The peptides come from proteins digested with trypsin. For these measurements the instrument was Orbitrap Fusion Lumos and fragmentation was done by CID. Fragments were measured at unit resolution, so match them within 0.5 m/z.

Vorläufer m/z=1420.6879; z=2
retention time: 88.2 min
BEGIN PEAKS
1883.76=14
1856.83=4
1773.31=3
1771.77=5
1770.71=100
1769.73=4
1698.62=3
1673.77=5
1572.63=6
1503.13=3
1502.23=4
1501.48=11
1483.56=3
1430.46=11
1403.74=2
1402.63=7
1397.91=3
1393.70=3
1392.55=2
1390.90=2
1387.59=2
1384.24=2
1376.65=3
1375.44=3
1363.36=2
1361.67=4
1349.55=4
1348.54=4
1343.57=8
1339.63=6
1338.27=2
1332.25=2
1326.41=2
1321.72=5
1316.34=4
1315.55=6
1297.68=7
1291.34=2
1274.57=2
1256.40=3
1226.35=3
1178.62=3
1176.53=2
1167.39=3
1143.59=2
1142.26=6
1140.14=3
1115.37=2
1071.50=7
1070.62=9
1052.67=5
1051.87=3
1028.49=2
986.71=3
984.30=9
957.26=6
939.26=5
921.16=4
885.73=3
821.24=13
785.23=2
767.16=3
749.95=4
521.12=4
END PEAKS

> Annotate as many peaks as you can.
y4+ at 521.12 | y7+ +AND at 821.24 | y8+ +Y at 984.30 | y10+ +AS at 1142.26 | y11+ +N at 1256.40 | y12+ +S at 1343.57 | y13+ +S at 1430.46 | y14+ +A at 1501.48 | y15+ +A at 1572.63 | y16+ +T at 1673.77 | y17+ +P at 1770.71 | y18+ +L at 1883.76 | b10+ at 957.26 | b11+ +L at 1070.62 | b12+ +P at 1167.39 | b14+ +TA at 1339.63 | b18+ at 1698.62 | b19+ +A at 1769.73 | b20+ +S at 1856.83 | y12-NH3+ at 1326.41 | y14-H2O+ at 1483.56 | b10-H2O+ at 939.26 | b14-H2O+ at 1321.72 | b15-H2O+ at 1392.55 | y17+ iso1 at 1771.77

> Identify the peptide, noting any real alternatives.
IADGVIATSELPTAASSNASYANDAFQR
Confidence in the match: 99%